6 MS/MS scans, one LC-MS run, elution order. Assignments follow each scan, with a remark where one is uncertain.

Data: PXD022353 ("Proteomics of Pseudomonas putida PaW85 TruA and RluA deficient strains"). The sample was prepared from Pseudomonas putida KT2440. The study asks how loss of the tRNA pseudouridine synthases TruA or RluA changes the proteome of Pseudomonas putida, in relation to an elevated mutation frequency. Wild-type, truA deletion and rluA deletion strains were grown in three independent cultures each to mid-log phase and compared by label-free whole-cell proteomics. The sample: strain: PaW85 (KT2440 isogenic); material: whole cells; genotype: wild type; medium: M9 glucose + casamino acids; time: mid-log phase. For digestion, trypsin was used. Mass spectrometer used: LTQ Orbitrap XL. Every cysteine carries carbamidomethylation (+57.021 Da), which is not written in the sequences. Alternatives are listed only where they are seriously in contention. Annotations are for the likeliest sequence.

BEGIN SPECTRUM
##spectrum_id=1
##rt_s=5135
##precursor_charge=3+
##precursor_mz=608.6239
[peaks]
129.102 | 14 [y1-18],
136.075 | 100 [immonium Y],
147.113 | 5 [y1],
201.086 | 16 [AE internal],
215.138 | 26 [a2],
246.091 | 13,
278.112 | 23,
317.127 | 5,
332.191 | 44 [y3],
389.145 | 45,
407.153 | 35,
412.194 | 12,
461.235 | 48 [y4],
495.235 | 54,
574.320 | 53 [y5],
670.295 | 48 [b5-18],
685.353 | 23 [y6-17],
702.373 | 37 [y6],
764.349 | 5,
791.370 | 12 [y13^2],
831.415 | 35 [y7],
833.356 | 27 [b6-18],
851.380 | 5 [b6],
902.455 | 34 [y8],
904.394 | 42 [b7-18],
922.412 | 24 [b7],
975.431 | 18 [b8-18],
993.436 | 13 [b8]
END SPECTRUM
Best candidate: ELCREYAAEQIEGQK
Confidence: 0.99
Next best: n/a
Precursor error: -1.1 ppm | Neutral mass: 1822.850 Da

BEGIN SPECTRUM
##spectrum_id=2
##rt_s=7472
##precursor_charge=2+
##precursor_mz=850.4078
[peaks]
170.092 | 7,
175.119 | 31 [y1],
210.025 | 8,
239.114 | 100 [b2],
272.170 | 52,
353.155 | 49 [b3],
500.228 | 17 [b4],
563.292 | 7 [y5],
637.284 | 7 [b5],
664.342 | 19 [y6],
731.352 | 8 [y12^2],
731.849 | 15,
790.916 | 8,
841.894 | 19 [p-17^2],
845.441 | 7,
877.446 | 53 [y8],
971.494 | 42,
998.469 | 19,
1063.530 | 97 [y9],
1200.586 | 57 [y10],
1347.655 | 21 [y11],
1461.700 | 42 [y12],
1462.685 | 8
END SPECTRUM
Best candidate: THNFHWNVTGPSFR
Confidence: 0.99
Next best: n/a
Precursor error: -0.3 ppm | Neutral mass: 1698.801 Da

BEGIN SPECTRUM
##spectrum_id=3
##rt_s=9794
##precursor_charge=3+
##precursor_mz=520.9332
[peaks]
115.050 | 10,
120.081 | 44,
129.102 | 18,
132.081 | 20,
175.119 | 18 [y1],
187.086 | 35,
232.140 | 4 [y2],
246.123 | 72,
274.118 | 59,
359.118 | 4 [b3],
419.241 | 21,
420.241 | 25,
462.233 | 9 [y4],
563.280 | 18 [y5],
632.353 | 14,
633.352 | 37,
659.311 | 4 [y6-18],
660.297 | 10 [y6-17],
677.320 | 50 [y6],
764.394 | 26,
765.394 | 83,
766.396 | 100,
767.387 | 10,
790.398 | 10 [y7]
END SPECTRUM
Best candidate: NDEVSLIINTTEGR
Confidence: 0.99
Next best: n/a
Precursor error: -0.9 ppm | Neutral mass: 1559.778 Da

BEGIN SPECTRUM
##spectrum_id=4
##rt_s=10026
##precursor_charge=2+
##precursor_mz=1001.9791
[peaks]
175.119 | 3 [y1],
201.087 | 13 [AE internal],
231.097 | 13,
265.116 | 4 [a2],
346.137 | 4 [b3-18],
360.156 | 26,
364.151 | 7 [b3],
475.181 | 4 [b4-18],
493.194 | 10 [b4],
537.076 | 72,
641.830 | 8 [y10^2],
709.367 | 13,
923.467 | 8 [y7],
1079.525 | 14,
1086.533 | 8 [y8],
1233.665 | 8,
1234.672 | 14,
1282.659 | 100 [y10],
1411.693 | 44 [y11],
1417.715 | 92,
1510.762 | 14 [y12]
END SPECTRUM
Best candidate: EYAEVEPVYAAYKEWR
Confidence: 0.90
Next best: n/a
Precursor error: -1.8 ppm | Neutral mass: 2001.944 Da

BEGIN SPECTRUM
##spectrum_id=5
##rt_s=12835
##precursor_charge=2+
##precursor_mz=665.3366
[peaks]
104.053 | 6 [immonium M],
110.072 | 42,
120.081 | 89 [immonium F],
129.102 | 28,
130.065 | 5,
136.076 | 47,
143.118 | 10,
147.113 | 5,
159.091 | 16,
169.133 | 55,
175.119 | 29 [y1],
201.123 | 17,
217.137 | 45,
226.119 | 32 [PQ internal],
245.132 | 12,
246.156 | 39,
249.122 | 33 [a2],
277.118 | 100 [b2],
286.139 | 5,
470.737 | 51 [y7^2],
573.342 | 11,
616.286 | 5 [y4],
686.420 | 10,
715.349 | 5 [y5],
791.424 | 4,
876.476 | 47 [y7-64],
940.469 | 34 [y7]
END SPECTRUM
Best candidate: FELPQVFFM[+15.9949]R
Confidence: 0.99
Next best: n/a
Precursor error: -0.1 ppm | Neutral mass: 1328.659 Da

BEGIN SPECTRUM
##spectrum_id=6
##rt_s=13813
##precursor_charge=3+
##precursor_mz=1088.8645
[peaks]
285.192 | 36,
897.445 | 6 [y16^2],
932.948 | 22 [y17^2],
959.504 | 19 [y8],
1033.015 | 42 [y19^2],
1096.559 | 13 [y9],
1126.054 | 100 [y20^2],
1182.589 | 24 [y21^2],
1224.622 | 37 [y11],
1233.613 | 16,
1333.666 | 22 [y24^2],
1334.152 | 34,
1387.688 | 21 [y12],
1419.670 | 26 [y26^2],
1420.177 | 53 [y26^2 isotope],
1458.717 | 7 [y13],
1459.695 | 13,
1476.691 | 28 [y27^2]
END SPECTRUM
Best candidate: AAGLNGDSNTIWSLAATYAYGAHSFTLAHQR
Confidence: 0.45
Next best: AAGLNGDSNTIWSLAATYAYGAHSFTIAHQR, 0.45
I/L variants: identical fragment masses.
Neutral mass: 3263.572 Da